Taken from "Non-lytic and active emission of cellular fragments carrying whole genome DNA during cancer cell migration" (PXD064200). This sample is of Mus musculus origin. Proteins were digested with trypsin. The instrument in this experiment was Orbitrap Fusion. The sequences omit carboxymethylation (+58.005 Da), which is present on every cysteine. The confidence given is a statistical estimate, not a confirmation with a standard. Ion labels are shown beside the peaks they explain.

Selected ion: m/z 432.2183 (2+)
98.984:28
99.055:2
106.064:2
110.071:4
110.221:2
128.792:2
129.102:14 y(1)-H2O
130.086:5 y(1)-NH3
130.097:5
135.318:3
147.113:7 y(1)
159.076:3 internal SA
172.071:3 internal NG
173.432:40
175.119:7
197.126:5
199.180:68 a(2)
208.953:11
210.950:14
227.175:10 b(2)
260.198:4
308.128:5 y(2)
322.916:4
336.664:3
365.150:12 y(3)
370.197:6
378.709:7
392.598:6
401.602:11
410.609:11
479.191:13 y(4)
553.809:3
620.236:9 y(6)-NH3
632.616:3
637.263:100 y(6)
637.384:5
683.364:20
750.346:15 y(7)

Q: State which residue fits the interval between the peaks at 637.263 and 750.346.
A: A difference of 113.083 is observed; it matches leucine or isoleucine (L/I), residue mass 113.084.

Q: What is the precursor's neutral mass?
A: 862.422 Da. Working: subtract the proton mass 1.00728 from the m/z, then multiply by 2.

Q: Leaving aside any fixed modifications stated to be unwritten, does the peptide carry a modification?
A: No, none.

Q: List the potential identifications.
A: IISANGCK (firm)